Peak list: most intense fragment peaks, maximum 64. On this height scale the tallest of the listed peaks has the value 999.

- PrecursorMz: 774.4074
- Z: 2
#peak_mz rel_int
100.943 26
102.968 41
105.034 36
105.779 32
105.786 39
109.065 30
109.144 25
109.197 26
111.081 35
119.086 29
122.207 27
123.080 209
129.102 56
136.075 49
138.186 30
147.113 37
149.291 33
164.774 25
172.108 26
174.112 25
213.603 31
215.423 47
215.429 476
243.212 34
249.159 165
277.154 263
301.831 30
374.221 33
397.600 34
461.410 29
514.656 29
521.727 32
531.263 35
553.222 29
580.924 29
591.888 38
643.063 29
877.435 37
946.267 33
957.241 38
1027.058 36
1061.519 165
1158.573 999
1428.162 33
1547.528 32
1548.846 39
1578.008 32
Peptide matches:
1. YLIPPSSGGSGGGVTAK: 90%
PTMs: none | Formula: C68H110N18O23 | Monoisotopic mass: 1546.7991 Da | Precursor mass error: +0.7 ppm | Matched intensity: 50% | Bonds covered: 5 of 16 | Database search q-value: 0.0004 | Taxon: Synechocystis sp. | Observed mass: 1546.800 Da | Order taken from the database: Y1-L2, P5-S6, S7-A16
Peak annotations:
1158.573,y14
277.154,b2
1061.519,y13
249.159,a2
129.102,y1-H2O
136.075,Y immonium
877.435,y11
147.113,y1
531.263,y13²⁺

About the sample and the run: The sample originates from Synechocystis sp. PCC 6803. The study combined ribosome profiling and deep proteomics to identify nested genes in the cyanobacterium Synechocystis sp. PCC 6803. FLAG-tagged proteins, including nested-gene products and their host-gene products, with sfGFP-FLAG as control, were expressed from a rhamnose-inducible plasmid and subjected to anti-FLAG co-immunoprecipitation in triplicate. Sample details: strain: PCC 6803 wild type; material: cells; genotype: wild type carrying rhamnose-inducible FLAG-tagged protein plasmid; medium: CD medium, high-density cultivation; time: 24 h after rhamnose induction; extract: anti-FLAG co-immunoprecipitation eluate. The sample was digested using trypsin. Acquisition was done on Q Exactive HF. Charge deconvolution was applied to those fragments whose charge was readable.